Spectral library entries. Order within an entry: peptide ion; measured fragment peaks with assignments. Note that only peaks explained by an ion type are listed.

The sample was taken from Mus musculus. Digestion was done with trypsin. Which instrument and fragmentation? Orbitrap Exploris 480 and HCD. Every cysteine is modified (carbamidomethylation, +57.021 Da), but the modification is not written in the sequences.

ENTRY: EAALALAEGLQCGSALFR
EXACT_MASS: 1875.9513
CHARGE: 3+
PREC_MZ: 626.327
M/Z	RelativeIntensity	annotation
1108.554	14	y10
938.452	40	y8
921.425	21	y8-NH3
810.391	78	y7
650.363	54	y6
593.345	19	y5
569.338	11	b6
506.313	14	y4
460.726	15	y8-H2O++
456.243	14	b5
438.235	18	b5-H2O
435.277	10	y3
385.208	11	b4
367.195	17	b4-H2O
322.188	14	y2
272.125	21	b3
258.109	14	AEG internal
256.165	31	AAL internal
201.087	22	b2
175.119	44	y1
173.091	12	a2
133.043	17	imm C(cam)
120.081	100	imm F
Confidence: 99%

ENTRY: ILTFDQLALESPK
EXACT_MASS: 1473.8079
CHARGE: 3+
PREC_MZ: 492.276
M/Z	RelativeIntensity	annotation
1000.531	8	y9
868.482	8	y8-NH3
757.443	14	y7
718.383	10	b6
700.366	11	b6-H2O
644.361	92	y6
590.320	9	b5
573.323	69	y5
477.233	8	LTFD internal
460.240	41	y4
442.228	18	y4-H2O
391.160	20	FDQ internal
364.151	39	TFD internal
346.138	9	TFD-H2O internal
331.197	55	y3
330.166	10	LES internal
328.224	11	b3
310.214	11	b3-H2O
244.165	100	y2
227.176	56	b2
226.155	14	y2-H2O
199.180	72	a2
147.113	44	y1
130.086	23	y1-NH3
129.102	29	y1-H2O
120.081	96	imm F
Confidence: 99%

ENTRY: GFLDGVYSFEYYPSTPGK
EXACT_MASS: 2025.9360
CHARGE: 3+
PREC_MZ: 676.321
M/Z	RelativeIntensity	annotation
1041.497	4	y9
749.379	6	y7
586.319	23	y6
402.236	6	y4
301.187	22	y3
293.664	5	y6++
286.142	5	LDG internal
205.097	5	b2
204.135	7	y2
187.108	4	y2-NH3
177.102	12	a2
147.113	15	y1
136.076	99	imm Y
130.086	7	y1-NH3
129.102	21	y1-H2O
120.081	100	imm F
Confidence: 99%